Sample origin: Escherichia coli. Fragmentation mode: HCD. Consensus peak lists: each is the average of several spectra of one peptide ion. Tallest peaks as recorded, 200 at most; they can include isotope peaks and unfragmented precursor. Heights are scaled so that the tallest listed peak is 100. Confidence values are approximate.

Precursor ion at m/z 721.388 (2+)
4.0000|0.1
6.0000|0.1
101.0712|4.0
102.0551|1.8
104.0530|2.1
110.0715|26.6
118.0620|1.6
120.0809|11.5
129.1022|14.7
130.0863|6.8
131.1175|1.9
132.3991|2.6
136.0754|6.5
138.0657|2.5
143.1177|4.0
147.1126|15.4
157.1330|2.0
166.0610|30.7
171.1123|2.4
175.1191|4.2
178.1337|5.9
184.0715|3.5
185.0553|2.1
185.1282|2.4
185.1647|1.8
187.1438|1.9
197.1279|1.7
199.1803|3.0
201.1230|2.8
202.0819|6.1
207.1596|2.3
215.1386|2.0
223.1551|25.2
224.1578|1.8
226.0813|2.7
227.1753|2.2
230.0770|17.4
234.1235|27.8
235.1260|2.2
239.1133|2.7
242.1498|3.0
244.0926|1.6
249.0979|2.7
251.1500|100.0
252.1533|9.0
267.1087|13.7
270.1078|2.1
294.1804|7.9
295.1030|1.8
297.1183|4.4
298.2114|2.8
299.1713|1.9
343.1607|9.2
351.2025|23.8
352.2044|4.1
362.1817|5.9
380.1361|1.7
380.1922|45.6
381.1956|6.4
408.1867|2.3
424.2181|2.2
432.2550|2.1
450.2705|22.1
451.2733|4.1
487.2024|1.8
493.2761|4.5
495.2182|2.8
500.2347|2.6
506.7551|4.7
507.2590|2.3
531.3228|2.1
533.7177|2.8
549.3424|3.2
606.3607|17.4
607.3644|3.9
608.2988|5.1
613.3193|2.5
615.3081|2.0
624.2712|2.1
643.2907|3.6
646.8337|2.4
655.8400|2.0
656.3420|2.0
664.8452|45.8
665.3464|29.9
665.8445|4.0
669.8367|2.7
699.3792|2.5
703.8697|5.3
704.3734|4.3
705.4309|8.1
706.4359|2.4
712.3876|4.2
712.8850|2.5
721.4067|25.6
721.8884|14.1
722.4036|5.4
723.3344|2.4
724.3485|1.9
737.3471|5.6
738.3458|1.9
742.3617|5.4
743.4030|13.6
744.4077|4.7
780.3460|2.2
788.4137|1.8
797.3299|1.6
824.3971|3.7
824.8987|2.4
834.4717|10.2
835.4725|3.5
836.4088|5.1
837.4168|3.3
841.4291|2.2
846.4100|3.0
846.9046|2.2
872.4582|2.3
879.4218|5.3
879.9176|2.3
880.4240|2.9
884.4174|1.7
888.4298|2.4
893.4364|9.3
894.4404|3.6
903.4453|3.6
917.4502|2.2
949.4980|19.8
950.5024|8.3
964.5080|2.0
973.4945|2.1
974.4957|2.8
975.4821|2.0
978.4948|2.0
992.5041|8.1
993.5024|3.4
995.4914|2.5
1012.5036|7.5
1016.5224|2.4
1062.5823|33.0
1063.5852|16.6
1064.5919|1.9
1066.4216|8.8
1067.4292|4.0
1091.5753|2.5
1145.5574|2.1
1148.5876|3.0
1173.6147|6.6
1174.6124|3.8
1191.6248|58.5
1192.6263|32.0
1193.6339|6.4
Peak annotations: 147.1126 y1 +K; 294.1804 y2 +F; 351.2025 y3 +G; 450.2705 y4 +V; 549.3424 y5 +V; 606.3607 y6 +G; 705.4309 y7 +V; 834.4717 y8 +E; 949.4980 y9 +D; 1062.5823 y10 +L; 1191.6248 y11 +E; 664.8452 y12^2 +H; 251.1500 b2 +LH; 380.1922 b3 +E; 493.2761 b4 +L; 608.2988 b5 +D; 737.3471 b6 +E; 836.4088 b7 +V; 893.4364 b8 +G; 992.5041 b9 +V; 1091.5753 b10 +V; 1148.5876 b11 +G; 129.1022 y1-18; 130.0863 y1-17; 432.2550 y4-18; 1173.6147 y11-18; 655.8400 y12-18^2; 362.1817 b3-18; 974.4957 b9-18; 223.1551 a2; 964.5080 a9; 1063.5852 a10; 712.3876 precursor-18^2; 239.1133 internal-HE-28; 249.0979 internal-HE-18; 267.1087 internal-HE; 487.2024 internal-ELDE; 495.2182 internal-HELD; 102.0551 imm(E); 110.0715 imm(H); 120.0809 imm(F); 224.1578 a2 isotope; 252.1533 b2 isotope; 352.2044 y3 isotope; 381.1956 b3 isotope; 451.2733 y4 isotope; 607.3644 y6 isotope; 656.3420 y12-18^2 isotope; 665.3464 y12^2 isotope; 665.8445 y12^2 2nd isotope; 706.4359 y7 isotope; 712.8850 precursor-18^2 isotope; 738.3458 b6 isotope; 835.4725 y8 isotope; 837.4168 b7 isotope; 894.4404 b8 isotope; 950.5024 y9 isotope; 993.5024 b9 isotope; 1064.5919 a10 isotope; 1174.6124 y11-18 isotope; 1192.6263 y11 isotope; 1193.6339 y11 2nd isotope
Top candidate: LHELDEVGVVGFK [99%]
Mods: none
Molecular formula: C66H104N16O20
Matched intensity: 66%
From protein: Allantoinase (allB, P77671)
Organism: Escherichia coli
Stretches of unproven order: none